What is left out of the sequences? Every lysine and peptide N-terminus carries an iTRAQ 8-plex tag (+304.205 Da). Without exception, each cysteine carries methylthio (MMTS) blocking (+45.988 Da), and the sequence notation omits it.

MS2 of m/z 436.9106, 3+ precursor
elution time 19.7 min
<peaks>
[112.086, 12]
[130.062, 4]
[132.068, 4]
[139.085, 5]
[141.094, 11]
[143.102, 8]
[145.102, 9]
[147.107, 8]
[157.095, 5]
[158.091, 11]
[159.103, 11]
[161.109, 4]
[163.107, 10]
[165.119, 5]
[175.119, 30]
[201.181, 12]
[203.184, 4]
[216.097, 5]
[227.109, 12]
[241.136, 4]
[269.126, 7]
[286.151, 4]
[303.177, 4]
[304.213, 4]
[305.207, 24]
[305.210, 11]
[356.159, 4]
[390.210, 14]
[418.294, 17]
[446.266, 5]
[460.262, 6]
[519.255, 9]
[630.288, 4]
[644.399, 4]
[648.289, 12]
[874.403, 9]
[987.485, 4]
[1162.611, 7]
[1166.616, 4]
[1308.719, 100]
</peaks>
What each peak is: y1 +R = 175.119, y2 +Q = 303.177, y3 +S = 390.210, y4 +E = 519.255, y5 +E = 648.289, b1 +I = 418.294, b5(2+) = 460.262, y1-NH3 = 158.091, y2-NH3 = 286.151, y5-H2O = 630.288, y7-NH3 = 874.403, b3-NH3 = 644.399, prec = 1308.719, imm R-NH3 = 112.086, intact tag = 305.210
Putative peptide: ISREESQR (confidence 0.99)
Formula: C46[13C]7H93N18[15N]O19 | Explained intensity: 58% | Organism: Homo sapiens | Neutral mass: 1307.710 Da

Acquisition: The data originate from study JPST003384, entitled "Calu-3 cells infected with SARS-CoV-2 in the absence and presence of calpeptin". Taxonomy: Homo sapiens. Proteins were subjected to digestion with trypsin. Mass spectrometer used: TripleTOF 5600.